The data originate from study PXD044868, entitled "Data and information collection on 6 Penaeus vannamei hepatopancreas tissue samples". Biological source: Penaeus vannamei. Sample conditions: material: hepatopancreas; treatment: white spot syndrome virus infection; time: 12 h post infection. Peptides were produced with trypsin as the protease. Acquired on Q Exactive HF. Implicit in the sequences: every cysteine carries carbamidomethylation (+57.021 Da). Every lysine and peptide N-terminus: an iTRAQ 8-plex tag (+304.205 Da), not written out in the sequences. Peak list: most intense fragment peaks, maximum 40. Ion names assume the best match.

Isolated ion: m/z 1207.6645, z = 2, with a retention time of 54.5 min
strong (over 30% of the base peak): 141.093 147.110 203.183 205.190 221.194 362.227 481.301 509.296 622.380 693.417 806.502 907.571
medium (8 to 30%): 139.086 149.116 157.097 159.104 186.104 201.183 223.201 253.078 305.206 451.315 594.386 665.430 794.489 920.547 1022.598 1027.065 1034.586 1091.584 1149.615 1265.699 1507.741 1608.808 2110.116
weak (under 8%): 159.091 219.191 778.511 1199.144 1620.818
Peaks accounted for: y4 794.489, y5 +L 907.571, y6 +D 1022.598, y8 +GW 1265.699, y11 +NND 1608.808, b2 +GF 509.296, b3 +L 622.380, b4 +A 693.417, b5 +I 806.502, b6 +N 920.547, b7 +N 1034.586, b8 +D 1149.615, b11 +GWD 1507.741, b12 +L 1620.818, b13(2+) +K 1027.065, b14(2+) +E 1091.584, a2 481.301, a3 594.386, a5 778.511, p-17(2+) 1199.144, immonium W 159.091
Putative peptide: GFLAINNDGWDLKETL
Certainty: 0.99
Elemental formula: C96[13C]14H172N26[15N]2O32; Error: +1.7 ppm; Matched intensity: 53%; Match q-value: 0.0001; Termini: one end was not made by the enzyme; Order not shown by the fragments: G1-F2, G9-W10, T15-L16